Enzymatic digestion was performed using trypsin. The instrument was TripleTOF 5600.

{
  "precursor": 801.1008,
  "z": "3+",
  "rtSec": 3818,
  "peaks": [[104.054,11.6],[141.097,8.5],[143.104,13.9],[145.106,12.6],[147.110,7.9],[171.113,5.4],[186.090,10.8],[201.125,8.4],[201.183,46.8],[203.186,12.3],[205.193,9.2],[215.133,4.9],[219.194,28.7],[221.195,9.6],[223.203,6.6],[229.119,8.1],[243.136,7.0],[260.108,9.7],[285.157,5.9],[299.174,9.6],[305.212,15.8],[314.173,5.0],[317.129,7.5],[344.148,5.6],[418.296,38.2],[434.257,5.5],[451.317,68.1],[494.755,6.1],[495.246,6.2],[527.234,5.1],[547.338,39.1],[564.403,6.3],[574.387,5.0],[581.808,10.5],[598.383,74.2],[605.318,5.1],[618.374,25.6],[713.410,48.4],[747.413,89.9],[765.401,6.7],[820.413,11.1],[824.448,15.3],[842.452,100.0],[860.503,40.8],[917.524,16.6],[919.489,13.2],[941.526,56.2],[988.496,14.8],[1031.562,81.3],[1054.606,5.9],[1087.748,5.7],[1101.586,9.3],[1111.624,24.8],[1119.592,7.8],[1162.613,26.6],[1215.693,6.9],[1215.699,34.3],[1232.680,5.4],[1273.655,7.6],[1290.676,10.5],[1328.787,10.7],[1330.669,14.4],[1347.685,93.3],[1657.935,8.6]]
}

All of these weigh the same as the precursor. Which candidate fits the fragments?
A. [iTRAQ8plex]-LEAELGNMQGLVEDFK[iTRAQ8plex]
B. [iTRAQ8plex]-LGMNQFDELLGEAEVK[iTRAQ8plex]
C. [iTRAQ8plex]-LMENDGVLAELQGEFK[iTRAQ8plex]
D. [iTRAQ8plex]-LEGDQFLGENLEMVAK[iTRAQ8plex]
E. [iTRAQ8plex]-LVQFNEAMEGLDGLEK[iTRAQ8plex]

The answer is A, [iTRAQ8plex]-LEAELGNMQGLVEDFK[iTRAQ8plex]. b and y ions matched in the spectrum: 17 for A, 2 for B, 3 for C, 3 for D and 2 for E.

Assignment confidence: very strong, 99%
Peak labels:
- y4, 842.452
- b10, 1347.685
- b4, 747.413
- b7, 1031.562
- y2, 598.383
- y1, 451.317
- y5, 941.526
- y3, 713.410
- b5, 860.503
- b2, 547.338
- b1, 418.296
- b8, 1162.613
- b3, 618.374
- y7, 1111.624
- b6, 917.524
- cleaved tag, 305.212
- y4-H2O, 824.448
- b10-NH3, 1330.669
- immonium M, 104.054
- b9, 1290.676
- int(MQ), 260.108
- int(VE-CO), 201.125
- int(VE), 229.119
- b9-NH3, 1273.655
- int(MQG), 317.129
- int(LGN), 285.157
- y6, 1054.606
- int(LG), 171.113
- int(AEL), 314.173